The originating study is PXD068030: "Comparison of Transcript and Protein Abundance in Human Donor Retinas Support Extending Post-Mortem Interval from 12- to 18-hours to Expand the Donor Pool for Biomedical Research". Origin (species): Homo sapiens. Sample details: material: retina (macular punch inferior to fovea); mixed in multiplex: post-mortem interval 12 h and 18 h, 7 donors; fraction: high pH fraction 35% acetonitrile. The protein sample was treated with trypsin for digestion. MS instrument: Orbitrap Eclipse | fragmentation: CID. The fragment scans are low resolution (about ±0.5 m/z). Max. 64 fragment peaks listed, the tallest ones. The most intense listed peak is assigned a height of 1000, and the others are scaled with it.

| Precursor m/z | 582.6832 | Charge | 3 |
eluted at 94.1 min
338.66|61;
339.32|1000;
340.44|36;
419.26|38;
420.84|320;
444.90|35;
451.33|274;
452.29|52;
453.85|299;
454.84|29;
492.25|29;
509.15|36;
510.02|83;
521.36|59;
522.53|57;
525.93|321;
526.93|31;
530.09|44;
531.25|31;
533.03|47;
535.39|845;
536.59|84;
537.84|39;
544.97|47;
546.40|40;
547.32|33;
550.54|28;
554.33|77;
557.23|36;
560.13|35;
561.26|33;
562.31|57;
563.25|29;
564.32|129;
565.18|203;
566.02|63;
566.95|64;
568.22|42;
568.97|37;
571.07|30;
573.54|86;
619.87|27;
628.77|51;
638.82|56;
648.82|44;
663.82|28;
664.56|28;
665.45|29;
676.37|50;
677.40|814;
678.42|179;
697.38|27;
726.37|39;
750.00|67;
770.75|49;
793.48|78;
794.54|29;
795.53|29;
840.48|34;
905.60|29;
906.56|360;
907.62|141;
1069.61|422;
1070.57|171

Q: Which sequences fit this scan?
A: (tmtpro)-LFDLLYPEK(tmtpro)
Estimated confidence: high, 98%

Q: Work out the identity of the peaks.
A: 339.32: y3++; 420.84: y4++; 451.33: y1+; 452.29: y1+ iso1; 453.85: b5++; 535.39: b6++; 562.31: y2-H2O+; 677.40: y3+; 678.42: y3+ iso1; 793.48: b4+; 794.54: b4+ iso1; 840.48: y4+; 906.56: b5+; 907.62: b5+ iso1; 1069.61: b6+; 1070.57: b6+ iso1

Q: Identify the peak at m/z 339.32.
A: m/z 339.32 is identified as y3++, representing the last 3 residues (PEK), charge 2+.

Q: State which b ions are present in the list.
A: b4, b5 and b6.

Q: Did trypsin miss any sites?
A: Missed sites: 0.